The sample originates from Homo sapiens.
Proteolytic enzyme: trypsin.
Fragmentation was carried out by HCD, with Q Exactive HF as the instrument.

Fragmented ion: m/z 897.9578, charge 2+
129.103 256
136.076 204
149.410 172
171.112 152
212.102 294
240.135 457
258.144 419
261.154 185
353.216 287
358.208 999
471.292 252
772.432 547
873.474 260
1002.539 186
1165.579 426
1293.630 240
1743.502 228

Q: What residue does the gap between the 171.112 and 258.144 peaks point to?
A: The two peaks differ by 87.032; this matches serine (S), residue mass 87.032.

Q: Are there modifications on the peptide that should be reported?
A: None.

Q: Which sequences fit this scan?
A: LGSLMQYETPGFLPNK, high, 99%

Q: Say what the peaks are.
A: 129.10 is y1-H2O, 136.08 is imm Y, 171.11 is b2, 212.10 is internal PN, 240.14 is b3-H2O, 258.14 is b3, 261.15 is y2, 353.22 is b4-H2O, 358.21 is y3, 471.29 is y4, 772.43 is y7, 873.47 is y8, 1002.54 is y9, 1165.58 is y10, 1293.63 is y11

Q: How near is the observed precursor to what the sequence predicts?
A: Calculation gives m/z 897.9584, hence an error of -0.6 ppm.

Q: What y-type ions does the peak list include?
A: y2, y3, y4, y7, y8, y9, y10 and y11.

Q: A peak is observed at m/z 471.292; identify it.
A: m/z 471.292 = y4; the last 4 residues (LPNK), charge 1+.